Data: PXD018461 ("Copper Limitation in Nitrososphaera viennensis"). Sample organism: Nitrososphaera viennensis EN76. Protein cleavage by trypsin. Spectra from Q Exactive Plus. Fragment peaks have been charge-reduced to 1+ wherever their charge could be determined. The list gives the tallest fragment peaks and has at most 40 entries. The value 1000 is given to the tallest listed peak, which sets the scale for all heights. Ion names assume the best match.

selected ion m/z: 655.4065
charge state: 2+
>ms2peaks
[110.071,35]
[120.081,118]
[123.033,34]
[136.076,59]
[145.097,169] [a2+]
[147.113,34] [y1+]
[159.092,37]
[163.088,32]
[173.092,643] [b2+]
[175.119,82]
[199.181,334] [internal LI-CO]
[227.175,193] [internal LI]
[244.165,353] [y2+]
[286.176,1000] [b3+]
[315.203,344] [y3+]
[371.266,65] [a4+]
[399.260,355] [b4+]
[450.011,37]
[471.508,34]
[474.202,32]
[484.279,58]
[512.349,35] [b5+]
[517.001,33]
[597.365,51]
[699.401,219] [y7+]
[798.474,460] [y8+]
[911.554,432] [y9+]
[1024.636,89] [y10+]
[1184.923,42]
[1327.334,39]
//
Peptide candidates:
* TALIIVGDVIAPK 0.99
PTMs: none
Chemical formula: C61H108N14O17
Theoretical neutral mass: 1308.8017 Da
Share of listed intensity explained: 87%
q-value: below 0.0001
Stretches of unproven order: T1-A2, G7-I10